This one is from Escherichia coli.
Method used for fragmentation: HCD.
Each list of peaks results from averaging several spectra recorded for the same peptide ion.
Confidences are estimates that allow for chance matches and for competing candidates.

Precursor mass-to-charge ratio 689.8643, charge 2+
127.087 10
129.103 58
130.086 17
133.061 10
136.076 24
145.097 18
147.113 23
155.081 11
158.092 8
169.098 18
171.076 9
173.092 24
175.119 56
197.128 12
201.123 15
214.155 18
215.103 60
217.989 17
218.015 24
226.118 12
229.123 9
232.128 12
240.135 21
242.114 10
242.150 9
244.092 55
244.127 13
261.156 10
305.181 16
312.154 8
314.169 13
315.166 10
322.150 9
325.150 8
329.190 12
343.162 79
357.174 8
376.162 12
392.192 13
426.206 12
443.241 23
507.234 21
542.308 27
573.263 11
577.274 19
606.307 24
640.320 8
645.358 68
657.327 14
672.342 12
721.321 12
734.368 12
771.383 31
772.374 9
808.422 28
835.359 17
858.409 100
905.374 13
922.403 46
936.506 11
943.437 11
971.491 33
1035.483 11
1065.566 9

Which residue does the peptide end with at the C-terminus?
Lysine, written K.

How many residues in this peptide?
13 residues in total.

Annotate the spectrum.
ion	m/z
y1 +K	147.113
y3 +SA	305.181
y7	645.358
y8 +Y	808.422
y9 +K	936.506
y10 +E	1065.566
y12^2 +DV	640.320
b2 +VD	215.103
b3 +V	314.169
b6 +EKY	734.368
y1-18	129.103
y1-17	130.086
y2-17	201.123
GSV-18 internal	226.118
PGS internal	242.114
GSV internal	244.127
Imm-Y	136.076

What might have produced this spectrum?
VDVEKYPGSVSAK
Confidence: confident, 99%
Alternative assignments: n/a